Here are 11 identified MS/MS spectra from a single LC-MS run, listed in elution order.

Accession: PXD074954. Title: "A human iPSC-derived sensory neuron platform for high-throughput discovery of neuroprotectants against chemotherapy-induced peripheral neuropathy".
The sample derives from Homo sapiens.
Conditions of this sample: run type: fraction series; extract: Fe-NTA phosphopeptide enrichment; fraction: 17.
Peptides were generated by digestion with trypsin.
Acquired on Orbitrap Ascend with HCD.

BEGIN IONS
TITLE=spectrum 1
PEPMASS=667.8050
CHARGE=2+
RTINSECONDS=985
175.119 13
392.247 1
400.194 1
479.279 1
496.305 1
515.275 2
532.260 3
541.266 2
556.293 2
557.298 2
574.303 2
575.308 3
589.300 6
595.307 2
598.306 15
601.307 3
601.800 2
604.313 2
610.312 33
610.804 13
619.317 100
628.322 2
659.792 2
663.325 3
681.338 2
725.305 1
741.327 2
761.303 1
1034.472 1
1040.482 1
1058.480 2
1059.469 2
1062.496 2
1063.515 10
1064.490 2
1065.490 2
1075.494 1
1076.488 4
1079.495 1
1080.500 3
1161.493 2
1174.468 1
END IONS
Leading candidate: [+304.2071]-SSS[+79.9663]DAGRDR
Posterior probability: 85%
Modified residues: a TMTpro tag on the N-terminus and phosphorylation on S3
Backbone bonds with an ion: 4 of 8
Source protein: Neuron navigator 1 (NAV1, Q8NEY1)
Precursor neutral mass: 1333.595 Da
Peak annotations: {"y1": 175.119, "y5": 574.303, "b1": 392.247, "b2": 479.279, "b4": 761.303, "y5-H2O": 556.293, "b4-H3PO4": 663.325}

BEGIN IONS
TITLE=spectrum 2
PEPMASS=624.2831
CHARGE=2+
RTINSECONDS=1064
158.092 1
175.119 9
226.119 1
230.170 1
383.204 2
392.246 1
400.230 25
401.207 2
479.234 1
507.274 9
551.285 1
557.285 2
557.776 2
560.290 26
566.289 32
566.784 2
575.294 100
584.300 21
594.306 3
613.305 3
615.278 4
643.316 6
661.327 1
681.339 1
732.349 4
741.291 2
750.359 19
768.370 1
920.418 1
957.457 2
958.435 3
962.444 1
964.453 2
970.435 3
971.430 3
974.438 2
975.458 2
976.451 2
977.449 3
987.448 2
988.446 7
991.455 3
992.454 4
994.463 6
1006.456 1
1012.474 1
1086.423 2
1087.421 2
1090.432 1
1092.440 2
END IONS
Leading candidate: [+304.2071]-SDSSS[+79.9663]PQR
Posterior probability: 99%
Modified residues: a TMTpro tag on the N-terminus and phosphorylation on S5
Backbone bonds with an ion: 6 of 7
Source protein: T-complex protein 11-like protein 1 (TCP11L1, Q9NUJ3)
Precursor neutral mass: 1246.552 Da
Peak annotations: {"y1": 175.119, "y3": 400.230, "y6": 741.291, "b1": 392.246, "b2": 507.274, "b3": 594.306, "b4": 681.339, "y1-NH3": 158.092, "y3-NH3": 383.204, "y6-H3PO4": 643.316, "b5-H3PO4": 750.359, "p-H3PO4++": 575.294, "p-H2O++": 615.278, "int. PQ": 226.119}

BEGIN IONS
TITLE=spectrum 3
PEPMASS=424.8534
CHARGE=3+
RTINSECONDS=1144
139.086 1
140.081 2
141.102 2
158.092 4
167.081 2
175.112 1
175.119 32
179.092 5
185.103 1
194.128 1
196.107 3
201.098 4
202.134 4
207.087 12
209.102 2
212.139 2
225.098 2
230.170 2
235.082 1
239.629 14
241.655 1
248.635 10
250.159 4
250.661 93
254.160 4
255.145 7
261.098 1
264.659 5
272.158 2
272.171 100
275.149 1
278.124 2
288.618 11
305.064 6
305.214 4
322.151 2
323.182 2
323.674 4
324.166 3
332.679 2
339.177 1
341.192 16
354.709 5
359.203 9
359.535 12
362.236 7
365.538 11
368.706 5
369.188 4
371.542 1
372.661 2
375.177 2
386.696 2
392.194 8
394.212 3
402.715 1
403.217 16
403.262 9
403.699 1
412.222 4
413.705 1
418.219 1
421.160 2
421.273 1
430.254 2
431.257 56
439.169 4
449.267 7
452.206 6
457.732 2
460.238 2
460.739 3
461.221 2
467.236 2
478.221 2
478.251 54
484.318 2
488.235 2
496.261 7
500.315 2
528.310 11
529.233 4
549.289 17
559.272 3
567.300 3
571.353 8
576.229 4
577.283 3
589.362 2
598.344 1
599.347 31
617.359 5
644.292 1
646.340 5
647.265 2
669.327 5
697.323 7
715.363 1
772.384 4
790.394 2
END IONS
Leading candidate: [+304.2071]-GS[+79.9663]PAHS[+79.9663]PR
Posterior probability: 99%
Modified residues: a TMTpro tag on the N-terminus, phosphorylation on S2 and phosphorylation on S6
Backbone bonds with an ion: 7 of 7
Source protein: Transducin-like enhancer protein 4 (TLE4, Q04727)
Precursor neutral mass: 1271.538 Da
Peak annotations: {"y1": 175.119, "y2": 272.171, "y3": 439.169, "y4": 576.229, "y4++": 288.618, "y5": 647.265, "y6++": 372.661, "b1": 362.236, "b2": 529.233, "b4": 697.323, "y1-NH3": 158.092, "y2-H2O": 254.160, "y2-NH3": 255.145, "y3-H3PO4": 341.192, "y3-H2O": 421.160, "y4-H3PO4": 478.251, "y4-H3PO4++": 239.629, "y5-H3PO4": 549.289, "y5-H3PO4++": 275.149, "y6-H3PO4": 646.340, "y6-H3PO4++": 323.674, "b2-H3PO4": 431.257, "b3-H3PO4": 528.310, "b4-H3PO4": 599.347, "b5-H3PO4++": 368.706, "b6-H3PO4++": 452.206, "a4": 669.327, "p-H3PO4+++": 392.194, "int. AH": 209.102, "int. HS[+79.9663]": 305.064, "tag ion": 305.214}

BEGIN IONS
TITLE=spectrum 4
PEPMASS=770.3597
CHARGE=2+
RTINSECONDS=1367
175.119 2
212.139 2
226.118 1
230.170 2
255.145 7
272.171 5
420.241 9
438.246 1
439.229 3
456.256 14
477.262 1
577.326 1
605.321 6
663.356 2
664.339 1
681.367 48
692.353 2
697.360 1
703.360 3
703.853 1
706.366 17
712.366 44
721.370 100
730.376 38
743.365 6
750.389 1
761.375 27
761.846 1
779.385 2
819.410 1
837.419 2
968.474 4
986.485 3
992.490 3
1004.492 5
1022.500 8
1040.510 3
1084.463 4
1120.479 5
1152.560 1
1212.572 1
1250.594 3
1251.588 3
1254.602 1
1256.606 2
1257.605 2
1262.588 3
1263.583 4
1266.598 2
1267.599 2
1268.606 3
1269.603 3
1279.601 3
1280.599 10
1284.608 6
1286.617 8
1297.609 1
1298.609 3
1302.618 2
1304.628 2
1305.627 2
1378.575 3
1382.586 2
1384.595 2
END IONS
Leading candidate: [+304.2071]-DGQSS[+79.9663]PQPSPR
Posterior probability: 99%
Modified residues: a TMTpro tag on the N-terminus and phosphorylation on S5
Backbone bonds with an ion: 8 of 10
Source protein: F-actin-uncapping protein LRRC16A (CARMIL1, Q5VZK9)
Precursor neutral mass: 1538.705 Da
Peak annotations: {"y1": 175.119, "y2": 272.171, "y4": 456.256, "y6": 681.367, "y10": 1120.479, "b1": 420.241, "b2": 477.262, "b3": 605.321, "b4": 692.353, "b7": 1084.463, "y2-NH3": 255.145, "y4-H2O": 438.246, "y4-NH3": 439.229, "y6-H2O": 663.356, "y6-NH3": 664.339, "y7-H3PO4": 750.389, "y8-H3PO4": 837.419, "y10-H3PO4": 1022.500, "b5-H3PO4": 761.375, "b7-H3PO4": 986.485, "a3": 577.326, "p-H3PO4++": 721.370, "p-NH3++": 761.846, "int. PQ": 226.118}

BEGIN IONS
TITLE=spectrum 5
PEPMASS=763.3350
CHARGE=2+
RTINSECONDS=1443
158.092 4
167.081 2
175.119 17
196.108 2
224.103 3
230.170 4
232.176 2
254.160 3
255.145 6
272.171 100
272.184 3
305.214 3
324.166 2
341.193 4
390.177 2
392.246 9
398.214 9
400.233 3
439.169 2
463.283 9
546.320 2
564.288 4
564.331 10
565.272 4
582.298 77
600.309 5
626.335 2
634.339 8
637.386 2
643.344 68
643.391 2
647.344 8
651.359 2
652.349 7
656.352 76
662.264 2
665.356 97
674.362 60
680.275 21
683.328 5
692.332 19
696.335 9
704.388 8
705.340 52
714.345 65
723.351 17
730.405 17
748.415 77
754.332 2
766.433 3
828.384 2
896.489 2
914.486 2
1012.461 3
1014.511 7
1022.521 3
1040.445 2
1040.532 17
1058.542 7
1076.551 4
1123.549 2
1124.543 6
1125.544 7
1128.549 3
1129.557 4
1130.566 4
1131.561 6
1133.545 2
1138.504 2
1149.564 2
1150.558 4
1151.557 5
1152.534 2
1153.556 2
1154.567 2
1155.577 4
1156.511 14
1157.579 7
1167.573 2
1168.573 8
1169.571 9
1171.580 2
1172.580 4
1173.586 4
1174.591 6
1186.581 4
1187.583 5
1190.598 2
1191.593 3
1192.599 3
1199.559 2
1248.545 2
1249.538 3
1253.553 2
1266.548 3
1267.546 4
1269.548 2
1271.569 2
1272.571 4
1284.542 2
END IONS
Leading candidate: [+304.2071]-SATTT[+79.9663]PSGS[+79.9663]PR
Posterior probability: 90%
Alternatives: [+304.2071]-SATT[+79.9663]TPSGS[+79.9663]PR, 10%
The site of the modification is ambiguous.
Modified residues: a TMTpro tag on the N-terminus, phosphorylation on T5 and phosphorylation on S9
Backbone bonds with an ion: 7 of 10
Source protein: AP2-associated protein kinase 1 (AAK1, Q2M2I8)
Precursor neutral mass: 1524.655 Da
Peak annotations, assuming the first: {"y1": 175.119, "y2": 272.171, "y3": 439.169, "y6": 680.275, "b1": 392.246, "b2": 463.283, "b3": 564.331, "y1-NH3": 158.092, "y2-H2O": 254.160, "y2-NH3": 255.145, "y3-H3PO4": 341.193, "y4-H3PO4": 398.214, "y6-H3PO4": 582.298, "y6-H2O": 662.264, "b3-H2O": 546.320, "b5-H3PO4": 748.415, "b5-H2O": 828.384, "b7-H2O": 1012.461, "b9-H3PO4": 1156.511, "p-H3PO4++": 714.345, "p-H2O++": 754.332, "tag ion": 305.214}

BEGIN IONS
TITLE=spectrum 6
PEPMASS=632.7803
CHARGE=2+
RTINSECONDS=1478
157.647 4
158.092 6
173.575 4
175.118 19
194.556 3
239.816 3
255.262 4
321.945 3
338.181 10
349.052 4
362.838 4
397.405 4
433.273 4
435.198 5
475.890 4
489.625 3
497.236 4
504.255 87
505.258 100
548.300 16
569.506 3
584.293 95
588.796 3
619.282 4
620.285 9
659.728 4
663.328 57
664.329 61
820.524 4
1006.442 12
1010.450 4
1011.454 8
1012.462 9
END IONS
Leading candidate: [+304.2071]-QDDPS[+79.9663]YR
Posterior probability: 98%
Modified residues: a TMTpro tag on the N-terminus and phosphorylation on S5
Backbone bonds with an ion: 5 of 6
Source protein: Catenin beta-1 (CTNNB1, P35222)
Precursor neutral mass: 1263.546 Da
Peak annotations: {"y1": 175.118, "y2": 338.181, "b1": 433.273, "b2": 548.300, "b3": 663.328, "y1-NH3": 158.092, "y4-H3PO4": 504.255, "y5-H3PO4": 619.282}

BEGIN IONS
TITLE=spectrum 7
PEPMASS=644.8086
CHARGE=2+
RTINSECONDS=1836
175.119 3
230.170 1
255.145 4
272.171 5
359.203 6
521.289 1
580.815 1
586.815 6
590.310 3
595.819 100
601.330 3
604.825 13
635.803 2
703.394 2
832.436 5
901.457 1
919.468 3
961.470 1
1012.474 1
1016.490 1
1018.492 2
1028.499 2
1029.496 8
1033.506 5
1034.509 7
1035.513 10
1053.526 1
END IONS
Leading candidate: [+304.2071]-SES[+79.9663]LESPR
Posterior probability: 95%
Modified residues: a TMTpro tag on the N-terminus and phosphorylation on S3
Backbone bonds with an ion: 5 of 7
Source protein: Rho guanine nucleotide exchange factor 2 (ARHGEF2, Q92974)
Precursor neutral mass: 1287.603 Da
Peak annotations: {"y1": 175.119, "y2": 272.171, "y3": 359.203, "y5": 601.330, "b2": 521.289, "y2-NH3": 255.145, "b3-H3PO4": 590.310, "b4-H3PO4": 703.394, "b5-H3PO4": 832.436, "b6-H3PO4": 919.468, "p-H3PO4++": 595.819, "p-H2O++": 635.803}

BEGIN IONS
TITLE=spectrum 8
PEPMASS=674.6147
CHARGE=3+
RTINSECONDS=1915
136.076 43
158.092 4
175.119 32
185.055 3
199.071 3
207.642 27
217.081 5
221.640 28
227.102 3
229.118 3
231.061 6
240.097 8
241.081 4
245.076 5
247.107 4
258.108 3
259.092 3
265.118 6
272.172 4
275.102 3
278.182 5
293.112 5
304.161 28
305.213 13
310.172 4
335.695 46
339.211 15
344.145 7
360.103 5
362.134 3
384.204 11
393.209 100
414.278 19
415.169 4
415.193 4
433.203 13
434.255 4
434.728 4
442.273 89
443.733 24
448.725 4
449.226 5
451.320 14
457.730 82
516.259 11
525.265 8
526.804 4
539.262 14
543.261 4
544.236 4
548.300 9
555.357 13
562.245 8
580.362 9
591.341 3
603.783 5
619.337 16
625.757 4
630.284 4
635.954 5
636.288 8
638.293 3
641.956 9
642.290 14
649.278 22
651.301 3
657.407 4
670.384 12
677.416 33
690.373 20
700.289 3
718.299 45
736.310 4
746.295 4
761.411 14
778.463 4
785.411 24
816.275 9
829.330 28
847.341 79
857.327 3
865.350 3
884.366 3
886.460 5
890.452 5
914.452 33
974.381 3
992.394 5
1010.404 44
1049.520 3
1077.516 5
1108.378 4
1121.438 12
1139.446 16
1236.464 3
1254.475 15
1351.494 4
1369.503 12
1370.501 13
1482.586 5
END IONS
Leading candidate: [+304.2071]-HLDDEYES[+79.9663]SEEER
Posterior probability: 99%
Modified residues: a TMTpro tag on the N-terminus and phosphorylation on S8
Backbone bonds with an ion: 12 of 12
Source protein: Melanoma-associated antigen D4 (MAGED4, Q96JG8)
Precursor neutral mass: 2020.822 Da
Peak annotations: {"y1": 175.119, "y2": 304.161, "y3": 433.203, "y4": 562.245, "y5": 649.278, "y6": 816.275, "y8": 1108.378, "b1": 442.273, "b1++": 221.640, "b2": 555.357, "b2++": 278.182, "b3": 670.384, "b3++": 335.695, "b4": 785.411, "b4++": 393.209, "b5": 914.452, "b5++": 457.730, "b6": 1077.516, "b6++": 539.262, "b7++": 603.783, "y1-NH3": 158.092, "y3-H2O": 415.193, "y4-H2O": 544.236, "y6-H3PO4": 718.299, "y7-H3PO4": 847.341, "y8-H3PO4": 1010.404, "y9-H3PO4": 1139.446, "y10-H3PO4": 1254.475, "y11-H3PO4": 1369.503, "y12-H3PO4": 1482.586, "b4-H2O++": 384.204, "b5-H2O++": 448.725, "b8-H3PO4++": 638.293, "a1": 414.278, "a5": 886.460, "a6": 1049.520, "p-H3PO4+++": 641.956, "int. SE-H2O": 199.071, "int. SE": 217.081, "int. LD": 229.118, "int. DD": 231.061, "int. EE-H2O": 241.081, "int. DE": 245.076, "int. EE": 259.092, "int. EY-CO": 265.118, "int. EY-H2O": 275.102, "int. EY": 293.112, "int. LDD": 344.145, "int. DDE": 360.103, "imm Y": 136.076, "tag ion": 305.213, "p-H3PO4+++ isotope": 642.290, "y11-H3PO4 isotope": 1370.501}

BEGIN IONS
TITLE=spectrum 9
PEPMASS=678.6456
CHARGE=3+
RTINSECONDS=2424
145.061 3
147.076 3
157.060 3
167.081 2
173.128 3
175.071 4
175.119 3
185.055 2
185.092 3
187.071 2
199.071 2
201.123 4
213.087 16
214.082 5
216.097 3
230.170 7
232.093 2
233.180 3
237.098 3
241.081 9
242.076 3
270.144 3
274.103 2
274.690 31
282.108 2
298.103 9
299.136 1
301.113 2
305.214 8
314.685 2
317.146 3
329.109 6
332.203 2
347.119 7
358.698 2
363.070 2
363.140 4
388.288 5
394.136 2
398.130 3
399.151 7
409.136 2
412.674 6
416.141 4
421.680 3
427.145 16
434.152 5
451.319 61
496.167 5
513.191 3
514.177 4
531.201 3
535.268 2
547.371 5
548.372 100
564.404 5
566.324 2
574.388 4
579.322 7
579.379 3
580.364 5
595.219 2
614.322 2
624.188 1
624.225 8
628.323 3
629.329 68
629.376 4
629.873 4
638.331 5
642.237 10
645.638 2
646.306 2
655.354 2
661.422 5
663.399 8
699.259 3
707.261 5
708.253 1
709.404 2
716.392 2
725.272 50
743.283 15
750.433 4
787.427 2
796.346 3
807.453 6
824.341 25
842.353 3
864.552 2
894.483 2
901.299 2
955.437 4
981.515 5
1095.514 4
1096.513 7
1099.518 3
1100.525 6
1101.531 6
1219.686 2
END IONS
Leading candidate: [+42.0106]-S[+79.9663]EGESQTVLSSGSDPK[+304.2071]
Posterior probability: 98%
Modified residues: acetylation on the N-terminus, phosphorylation on S1 and a TMTpro tag on K16
Backbone bonds with an ion: 7 of 15
Source protein: Nuclear receptor-binding protein (NRBP1, Q9UHY1)
Precursor neutral mass: 2032.915 Da
Peak annotations: {"y1": 451.319, "y2": 548.372, "y2++": 274.690, "y3": 663.399, "y3++": 332.203, "y4": 750.433, "y5": 807.453, "y6": 894.483, "y7": 981.515, "b2-H3PO4": 241.081, "b3-H3PO4": 298.103, "b4-H3PO4": 427.145, "b5-H3PO4": 514.177, "b6-H3PO4": 642.237, "b7-H3PO4": 743.283, "b8-H3PO4": 842.353, "b9-H3PO4": 955.437, "int. SG": 145.061, "int. SS-CO": 147.076, "int. SS-H2O": 157.060, "int. TV-CO": 173.128, "int. SS": 175.071, "int. DP-CO": 185.092, "int. EG": 187.071, "int. TV": 201.123, "int. DP": 213.087, "int. SSG-H2O": 214.082, "int. SQ": 216.097, "int. SSG": 232.093, "int. GES": 274.103, "int. SQT-H2O": 299.136, "int. SQT": 317.146, "int. SGSD": 347.119, "tag ion": 305.214}

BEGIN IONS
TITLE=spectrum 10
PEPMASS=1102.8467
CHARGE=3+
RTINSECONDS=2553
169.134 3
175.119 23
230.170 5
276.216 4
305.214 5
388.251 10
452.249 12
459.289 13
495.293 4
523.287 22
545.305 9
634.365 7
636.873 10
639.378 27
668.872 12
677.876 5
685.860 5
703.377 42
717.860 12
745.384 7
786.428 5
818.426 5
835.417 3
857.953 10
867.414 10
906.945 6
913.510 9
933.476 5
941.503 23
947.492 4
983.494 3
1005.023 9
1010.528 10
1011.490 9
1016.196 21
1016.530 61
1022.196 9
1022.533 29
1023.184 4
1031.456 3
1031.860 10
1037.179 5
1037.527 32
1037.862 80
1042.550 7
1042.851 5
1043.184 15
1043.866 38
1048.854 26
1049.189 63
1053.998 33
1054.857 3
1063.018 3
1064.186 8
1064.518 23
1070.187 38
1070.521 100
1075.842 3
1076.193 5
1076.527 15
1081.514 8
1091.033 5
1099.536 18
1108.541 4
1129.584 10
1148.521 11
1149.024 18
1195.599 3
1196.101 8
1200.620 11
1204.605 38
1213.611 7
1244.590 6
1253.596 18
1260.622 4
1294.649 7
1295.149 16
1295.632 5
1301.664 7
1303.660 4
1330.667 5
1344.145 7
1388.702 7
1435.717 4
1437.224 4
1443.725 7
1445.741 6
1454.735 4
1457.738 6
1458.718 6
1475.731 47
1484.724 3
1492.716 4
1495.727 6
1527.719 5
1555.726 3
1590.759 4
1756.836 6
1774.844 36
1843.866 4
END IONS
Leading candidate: [+304.2071]-M[+15.9949]APT[+79.9663]PIPTRS[+79.9663]PSDSSTASTPVAEQIER
Posterior probability: 98%
Modified residues: a TMTpro tag on the N-terminus, oxidation on M1, phosphorylation on T4 and phosphorylation on S10
Backbone bonds with an ion: 17 of 26
Source protein: Drebrin (DBN1, Q16643)
Precursor neutral mass: 3305.518 Da
Peak annotations: {"y1": 175.119, "y4": 545.305, "y6": 745.384, "y8": 941.503, "y9": 1042.550, "y10": 1129.584, "y11": 1200.620, "y12": 1301.664, "y13": 1388.702, "y14": 1475.731, "y15": 1590.759, "y17": 1774.844, "y21++": 1148.521, "y23++": 1253.596, "b1": 452.249, "b2": 523.287, "b6": 1011.490, "b7": 1108.541, "y14-NH3": 1458.718, "y17-H2O": 1756.836, "y18-H3PO4": 1843.866, "y21-H3PO4++": 1099.536, "y23-H3PO4++": 1204.605, "y23-H2O++": 1244.590, "b2-CH4SO": 459.289, "b4-H3PO4": 703.377, "b6-H3PO4": 913.510, "b6-CH4SO": 947.492, "b9-H3PO4++": 634.365, "b10-H3PO4++": 717.860, "b13-H3PO4++": 867.414, "a2": 495.293, "a6": 983.494, "p-H3PO4+++": 1070.187, "p-CH4SO+++": 1081.514, "tag ion": 305.214, "p-H3PO4+++ isotope": 1070.521, "y21++ isotope": 1149.024}

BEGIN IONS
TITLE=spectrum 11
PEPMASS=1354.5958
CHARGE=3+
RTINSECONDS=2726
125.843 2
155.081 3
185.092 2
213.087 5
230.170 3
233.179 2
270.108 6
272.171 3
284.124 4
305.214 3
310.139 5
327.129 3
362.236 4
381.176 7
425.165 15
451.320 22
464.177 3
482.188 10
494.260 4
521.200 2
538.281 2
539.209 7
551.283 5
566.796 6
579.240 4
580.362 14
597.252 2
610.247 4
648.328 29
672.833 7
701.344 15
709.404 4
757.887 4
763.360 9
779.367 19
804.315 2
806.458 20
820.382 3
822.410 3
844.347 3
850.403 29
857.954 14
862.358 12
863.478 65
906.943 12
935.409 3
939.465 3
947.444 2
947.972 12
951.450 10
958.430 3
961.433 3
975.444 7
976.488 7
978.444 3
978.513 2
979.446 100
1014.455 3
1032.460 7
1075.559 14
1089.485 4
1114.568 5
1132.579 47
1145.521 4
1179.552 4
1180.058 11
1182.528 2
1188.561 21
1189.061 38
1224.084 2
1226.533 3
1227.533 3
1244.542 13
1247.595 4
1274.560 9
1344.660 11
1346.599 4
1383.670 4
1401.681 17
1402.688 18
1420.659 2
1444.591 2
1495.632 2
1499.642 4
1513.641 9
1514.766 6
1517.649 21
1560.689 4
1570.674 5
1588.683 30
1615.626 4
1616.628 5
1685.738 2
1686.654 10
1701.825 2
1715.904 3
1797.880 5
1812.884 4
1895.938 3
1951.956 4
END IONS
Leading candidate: [+304.2071]-GGGGDMAEPS[+79.9663]EAGDAPPDDGPPGELGPDGPDGPEEK[+304.2071]
Posterior probability: 99%
Modified residues: a TMTpro tag on the N-terminus, phosphorylation on S10 and a TMTpro tag on K36
Backbone bonds with an ion: 22 of 35
Source protein: U1 small nuclear ribonucleoprotein 70 kDa (SNRNP70, P08621)
Precursor neutral mass: 4060.766 Da
Peak annotations: {"y1": 451.320, "y2": 580.362, "y3": 709.404, "y4": 806.458, "y5": 863.478, "y6": 978.513, "y7": 1075.559, "y7++": 538.281, "y8": 1132.579, "y8++": 566.796, "y10": 1344.660, "y10++": 672.833, "y11": 1401.681, "y11++": 701.344, "y12": 1514.766, "y12++": 757.887, "y13++": 822.410, "y15": 1797.880, "y16++": 947.972, "y17": 1951.956, "y17++": 976.488, "y21++": 1188.561, "y22++": 1224.084, "b1": 362.236, "b5": 648.328, "b6": 779.367, "b7": 850.403, "b8": 979.446, "b14": 1615.626, "b15": 1686.654, "y8-H2O": 1114.568, "y11-H2O": 1383.670, "y16-NH3++": 939.465, "y21-H2O++": 1179.552, "y21-NH3++": 1180.058, "b8-H2O": 961.433, "b10-H3PO4": 1145.521, "b11-H3PO4": 1274.560, "b14-H3PO4": 1517.649, "b15-H3PO4": 1588.683, "b16-H3PO4": 1685.738, "a8": 951.450, "int. GP": 155.081, "int. PD-CO": 185.092, "int. PD": 213.087, "int. DGP": 270.108, "int. DAP": 284.124, "int. PPD": 310.139, "int. GPDG": 327.129, "int. DAPP": 381.176, "int. PPDD": 425.165, "int. PPDDG": 482.188, "int. PPGEL": 494.260, "int. PDGPDG": 539.209, "int. PPGELG": 551.283, "int. PPDDGP": 579.240, "tag ion": 305.214, "y21++ isotope": 1189.061, "y11 isotope": 1402.688, "b14 isotope": 1616.628}